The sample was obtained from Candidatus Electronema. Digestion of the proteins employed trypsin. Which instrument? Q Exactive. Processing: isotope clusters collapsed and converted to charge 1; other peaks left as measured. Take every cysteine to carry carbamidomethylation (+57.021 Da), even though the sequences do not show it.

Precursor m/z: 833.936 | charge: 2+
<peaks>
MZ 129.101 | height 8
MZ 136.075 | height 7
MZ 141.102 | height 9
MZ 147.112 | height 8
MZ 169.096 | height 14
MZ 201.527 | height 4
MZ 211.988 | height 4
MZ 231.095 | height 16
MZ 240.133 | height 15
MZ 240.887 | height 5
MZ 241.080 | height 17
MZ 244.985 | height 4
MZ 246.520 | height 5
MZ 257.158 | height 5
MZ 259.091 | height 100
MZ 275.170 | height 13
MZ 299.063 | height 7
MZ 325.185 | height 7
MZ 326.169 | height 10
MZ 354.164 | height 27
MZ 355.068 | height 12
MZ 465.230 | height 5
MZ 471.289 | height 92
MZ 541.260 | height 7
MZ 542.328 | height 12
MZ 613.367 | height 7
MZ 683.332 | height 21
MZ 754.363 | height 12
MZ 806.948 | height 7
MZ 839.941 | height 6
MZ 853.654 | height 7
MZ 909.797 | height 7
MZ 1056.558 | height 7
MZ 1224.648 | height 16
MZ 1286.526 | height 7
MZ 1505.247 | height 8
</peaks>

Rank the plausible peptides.
#1 EEIAPAATEAAAAPVQK | almost certain, 99%

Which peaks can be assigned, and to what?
{"y1-H2O": 129.101, "internal-AP-CO": 141.102, "y1": 147.112, "internal-AP": 169.096, "a2": 231.095, "internal-APA": 240.133, "b2-H2O": 241.080, "y2-H2O": 257.158, "b2": 259.091, "y2": 275.170, "internal-PVQ": 325.185, "b3-H2O": 354.164, "y4": 471.289, "internal-PAATEA": 541.260, "y5": 542.328, "y6": 613.367, "y11": 1056.558, "y13": 1224.648}

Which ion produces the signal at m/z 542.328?
The peak at m/z 542.328 is assigned to y5, which represents the last 5 residues (APVQK), charge 1+.

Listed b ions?
b2.